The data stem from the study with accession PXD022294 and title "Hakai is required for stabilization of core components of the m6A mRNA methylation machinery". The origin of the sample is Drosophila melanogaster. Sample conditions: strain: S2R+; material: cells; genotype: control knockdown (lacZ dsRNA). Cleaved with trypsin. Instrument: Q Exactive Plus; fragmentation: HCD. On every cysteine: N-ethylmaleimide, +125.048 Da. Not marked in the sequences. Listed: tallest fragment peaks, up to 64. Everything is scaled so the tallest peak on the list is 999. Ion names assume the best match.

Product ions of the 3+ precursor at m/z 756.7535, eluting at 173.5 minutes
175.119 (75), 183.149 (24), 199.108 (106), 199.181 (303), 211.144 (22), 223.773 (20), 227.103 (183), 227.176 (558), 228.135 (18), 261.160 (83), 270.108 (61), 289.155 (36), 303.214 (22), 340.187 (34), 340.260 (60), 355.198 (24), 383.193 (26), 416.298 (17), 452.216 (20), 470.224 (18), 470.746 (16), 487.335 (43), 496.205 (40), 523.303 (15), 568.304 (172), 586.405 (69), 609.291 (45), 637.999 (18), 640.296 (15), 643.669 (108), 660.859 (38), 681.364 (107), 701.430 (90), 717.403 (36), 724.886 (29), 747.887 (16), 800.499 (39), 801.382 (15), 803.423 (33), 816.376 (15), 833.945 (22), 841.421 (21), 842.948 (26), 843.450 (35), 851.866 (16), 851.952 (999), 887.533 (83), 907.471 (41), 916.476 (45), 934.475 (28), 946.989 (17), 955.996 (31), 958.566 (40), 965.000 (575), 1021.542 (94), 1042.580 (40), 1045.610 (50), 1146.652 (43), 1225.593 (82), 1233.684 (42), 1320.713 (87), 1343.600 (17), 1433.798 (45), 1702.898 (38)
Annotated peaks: 175.119 [y1 +R] | 303.214 [y2 +K] | 416.298 [y3 +I] | 487.335 [y4 +A] | 586.405 [y5 +V] | 701.430 [y6 +D] | 800.499 [y7 +V] | 887.533 [y8 +S] | 958.566 [y9 +A] | 523.303 [y10(2+) +S] | 1146.652 [y11 +T] | 1233.684 [y12 +S] | 1320.713 [y13 +S] | 660.859 [y13(2+)] | 1433.798 [y14 +I] | 717.403 [y14(2+)] | 803.423 [y16(2+) +GD] | 1702.898 [y17 +P] | 851.952 [y17(2+)] | 916.476 [y18(2+) +E] | 965.000 [y19(2+) +P] | 643.669 [y19(3+)] | 1021.542 [y20(2+) +L] | 681.364 [y20(3+)] | 227.176 [b2 +LL] | 340.260 [b3 +L] | 842.948 [y17-18(2+)] | 907.471 [y18-18(2+)] | 955.996 [y19-18(2+)] | 199.181 [a2] | 183.149 [internal LP-28] | 199.108 [internal PE-28] | 211.144 [internal LP] | 227.103 [internal PE] | 270.108 [internal PGD] | 340.187 [internal LPE] | 383.193 [internal PGDI] | 470.224 [internal PGDIS] | 496.205 [internal PEPGD] | 609.291 [internal PEPGDI] | 843.450 [y17-18(2+) M+1]
Rank 1: LLLPEPGDISSTSASVDVAIKR
Match confidence: 0.99
Other contenders: -
Modified residues: none
Formula: C99H170N26O34
Theoretical neutral mass: 2267.2373 Da
Precursor error: +0.6 ppm
Explained intensity: 85%
Backbone bonds with an ion: 19 of 21
Species: Drosophila melanogaster
Observed mass: 2267.239 Da